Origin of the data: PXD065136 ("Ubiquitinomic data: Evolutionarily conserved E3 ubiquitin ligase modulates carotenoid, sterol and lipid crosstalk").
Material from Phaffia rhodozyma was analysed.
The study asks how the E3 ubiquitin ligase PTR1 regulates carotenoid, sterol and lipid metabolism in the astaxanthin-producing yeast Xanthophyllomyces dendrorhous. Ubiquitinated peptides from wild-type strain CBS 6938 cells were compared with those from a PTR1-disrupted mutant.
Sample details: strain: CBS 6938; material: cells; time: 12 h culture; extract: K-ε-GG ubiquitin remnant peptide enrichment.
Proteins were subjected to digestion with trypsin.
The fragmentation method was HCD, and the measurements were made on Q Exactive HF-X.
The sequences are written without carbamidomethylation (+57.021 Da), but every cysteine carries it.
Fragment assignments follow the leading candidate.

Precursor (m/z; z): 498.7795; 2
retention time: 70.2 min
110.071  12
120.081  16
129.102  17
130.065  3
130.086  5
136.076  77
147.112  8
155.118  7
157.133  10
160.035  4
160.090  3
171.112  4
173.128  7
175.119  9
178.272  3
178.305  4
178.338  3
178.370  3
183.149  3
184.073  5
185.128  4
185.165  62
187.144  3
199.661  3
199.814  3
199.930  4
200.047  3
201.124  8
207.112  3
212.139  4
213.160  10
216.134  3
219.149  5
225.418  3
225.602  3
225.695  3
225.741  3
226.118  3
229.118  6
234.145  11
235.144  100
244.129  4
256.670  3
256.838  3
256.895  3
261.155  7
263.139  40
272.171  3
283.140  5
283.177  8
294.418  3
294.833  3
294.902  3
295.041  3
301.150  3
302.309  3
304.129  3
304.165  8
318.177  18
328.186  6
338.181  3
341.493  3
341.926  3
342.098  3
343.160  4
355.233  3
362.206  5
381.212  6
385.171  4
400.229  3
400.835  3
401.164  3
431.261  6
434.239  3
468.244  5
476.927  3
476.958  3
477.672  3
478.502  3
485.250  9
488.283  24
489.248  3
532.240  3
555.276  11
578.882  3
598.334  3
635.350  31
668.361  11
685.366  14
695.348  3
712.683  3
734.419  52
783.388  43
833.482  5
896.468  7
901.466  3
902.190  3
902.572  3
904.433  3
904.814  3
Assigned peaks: 147.11 y1 +K, 261.16 y2 +N, 318.18 y3 +G, 431.26 y4 +L, 216.13 y4^2+, 488.28 y5 +G, 635.35 y6 +F, 734.42 y7 +V, 833.48 y8 +V, 263.14 b2 +YV, 362.21 b3 +V, 129.10 y1-H2O, 130.09 y1-NH3, 244.13 y2-NH3, 301.15 y3-NH3, 235.14 a2, 171.11 int. GL, 304.17 int. VFG, 120.08 immonium F, 136.08 immonium Y
First choice: YVVFGLGNK (0.99)
Modifications: none | Elemental formula: C48H73N11O12 | Error: +0.4 ppm | Cleavages seen: 8 of 8 | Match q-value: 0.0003 | Protein: NADPH--cytochrome P450 reductase (crtR, A0A0P0K870) | Location: 172-180 | Taxon: Phaffia rhodozyma | Order taken from the database: none